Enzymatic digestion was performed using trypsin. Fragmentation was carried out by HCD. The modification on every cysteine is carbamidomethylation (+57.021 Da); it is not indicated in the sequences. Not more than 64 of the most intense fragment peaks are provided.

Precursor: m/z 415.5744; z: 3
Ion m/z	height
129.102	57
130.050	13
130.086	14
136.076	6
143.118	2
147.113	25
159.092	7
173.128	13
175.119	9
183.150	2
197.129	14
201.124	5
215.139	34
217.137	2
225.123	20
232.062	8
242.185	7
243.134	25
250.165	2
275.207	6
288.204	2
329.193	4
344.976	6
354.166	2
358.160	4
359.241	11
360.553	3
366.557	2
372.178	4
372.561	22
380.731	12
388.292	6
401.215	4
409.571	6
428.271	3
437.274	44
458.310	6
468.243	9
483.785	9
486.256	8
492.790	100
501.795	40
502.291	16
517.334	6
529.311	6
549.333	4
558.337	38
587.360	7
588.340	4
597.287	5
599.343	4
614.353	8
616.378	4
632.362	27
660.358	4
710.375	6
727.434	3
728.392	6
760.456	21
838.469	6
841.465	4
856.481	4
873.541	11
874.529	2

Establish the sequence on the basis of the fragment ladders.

Precursor record: m/z 415.5744 | charge 3+ | neutral mass 1243.701 Da.

y series, C-terminal end first, starting from the mass of water plus a proton (19.018):
y1 147.113: +128.095 = K
y2 275.207: +128.094 = K
y3 388.292: +113.085 = L/I
y4 517.334: +129.042 = E
y5 632.362: +115.028 = D
y6 760.456: +128.094 = K
y7 873.541: +113.085 = L/I
From the final y ion to the full peptide (MH+): 371.17 = a gap of unknown composition

b-ion series, N-terminus onward, starting at 1.007 (a proton):
b1 130.050: +129.043 = maybe E
b2 243.134: +113.084 = L/I
b3 372.178: +129.044 = E

From these steps alone: <129.043>LELKDELKK. Leu and Ile weigh the same, so both are written L.

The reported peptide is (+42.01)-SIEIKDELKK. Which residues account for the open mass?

129.043 = (+42.01)-S (calculated 129.043)
Total: 1243.702 Da calculated, 1243.701 Da from the precursor.

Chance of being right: 0.99
Fragment assignments:
  129.10 y1-H2O
  130.05 b1
  130.09 y1-NH3
  147.11 y1
  215.14 a2
  225.12 b2-H2O
  242.19 int. IK
  243.13 b2
  250.17 y4-H2O 2+
  275.21 y2
  354.17 b3-H2O
  358.16 int. DEL
  372.18 b3
  372.56 y9 3+
  380.73 y6 2+
  388.29 y3
  409.57 p-H2O 3+
  428.27 y7-H2O 2+
  437.27 y7 2+
  486.26 int. EIKD
  492.79 y8-H2O 2+
  501.80 y8 2+
  517.33 y4
  549.33 y9-H2O 2+
  558.34 y9 2+
  614.35 y5-H2O
  632.36 y5
  710.38 b6-H2O
  760.46 y6
  873.54 y7